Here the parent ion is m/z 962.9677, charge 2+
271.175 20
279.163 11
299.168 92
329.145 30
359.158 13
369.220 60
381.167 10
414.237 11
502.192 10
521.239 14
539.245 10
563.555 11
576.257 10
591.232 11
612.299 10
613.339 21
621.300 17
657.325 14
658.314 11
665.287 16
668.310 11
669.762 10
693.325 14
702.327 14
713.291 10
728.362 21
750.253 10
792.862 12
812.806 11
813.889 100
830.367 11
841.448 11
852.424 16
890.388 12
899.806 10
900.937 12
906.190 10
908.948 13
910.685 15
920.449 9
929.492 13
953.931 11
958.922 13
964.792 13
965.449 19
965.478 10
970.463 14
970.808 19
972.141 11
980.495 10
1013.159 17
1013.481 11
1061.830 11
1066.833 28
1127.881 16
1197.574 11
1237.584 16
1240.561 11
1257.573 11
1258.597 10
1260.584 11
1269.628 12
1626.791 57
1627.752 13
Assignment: [+57.0215]-LQPSSSPENSLDPFPPR
Confidence: 0.40
Measured neutral mass: 1923.921 Da
Marked peaks:
* 813.89 = y_15++
* 299.17 = b_2+
* 369.22 = y_3+
* 1626.79 = y_15+
* 613.34 = y_5+
* 728.36 = y_6+
* 271.18 = a_2+
* 657.33 = b_6+
* 1197.57 = b_11+
* 841.45 = y_7+

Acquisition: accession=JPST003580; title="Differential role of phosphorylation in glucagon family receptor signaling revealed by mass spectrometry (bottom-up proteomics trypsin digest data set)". The sample material stems from Homo sapiens. The sample: strain: FreeStyle 293-F; material: cells; treatment: biotinylated GCGR agonist; dose: 1 µM; time: 10 min. The proteins were cleaved with trypsin.